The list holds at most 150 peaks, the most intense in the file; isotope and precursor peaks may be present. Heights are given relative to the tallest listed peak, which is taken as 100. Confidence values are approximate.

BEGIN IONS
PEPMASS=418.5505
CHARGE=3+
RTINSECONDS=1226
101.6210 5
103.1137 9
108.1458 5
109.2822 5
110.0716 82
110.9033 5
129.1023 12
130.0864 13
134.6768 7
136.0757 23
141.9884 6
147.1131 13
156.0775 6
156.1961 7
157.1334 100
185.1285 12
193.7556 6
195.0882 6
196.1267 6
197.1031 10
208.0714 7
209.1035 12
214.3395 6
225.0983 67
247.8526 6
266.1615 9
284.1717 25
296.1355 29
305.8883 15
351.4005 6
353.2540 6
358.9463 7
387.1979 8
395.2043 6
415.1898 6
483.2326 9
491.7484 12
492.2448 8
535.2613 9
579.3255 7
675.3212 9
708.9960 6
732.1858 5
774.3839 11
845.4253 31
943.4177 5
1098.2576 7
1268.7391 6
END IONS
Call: ALSHAVNNYHK
Chance of being right: 0.99
Modified residues: none
Formula: C55H84N18O16
Precursor mass error: -1.3 ppm
Intensity explained: 74%
Bond coverage: 7 of 10
Protein: Apolipoprotein B-100 (APOB, P04114)
Protein's organism: Homo sapiens
Termini: one end was not made by the enzyme
Order not fixed by the main ion series: A1-L2, N7-Y9
Marked peaks:
  147.1131 y1 +K
  284.1717 y2 +H
  675.3212 y5 +NNY
  774.3839 y6 +V
  845.4253 y7 +A
  491.7484 y8++ +H
  535.2613 y9++ +S
  185.1285 b2 +AL
  579.3255 b6
  129.1023 y1-H2O
  130.0864 y1-NH3
  266.1615 y2-H2O
  483.2326 y8-NH3++
  395.2043 b8-H2O++
  157.1334 a2
  197.1031 internal-SH-CO
  209.1035 internal-HA
  225.0983 internal-SH
  296.1355 internal-SHA
  110.0716 imm(H)
  136.0757 imm(Y)

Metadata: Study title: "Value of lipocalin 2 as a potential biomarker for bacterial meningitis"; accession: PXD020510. The biological source of the sample is Homo sapiens. Recorded for this sample: material: cerebrospinal fluid. Proteins were proteolysed with trypsin. Tandem mass spectra were obtained on Q Exactive HF.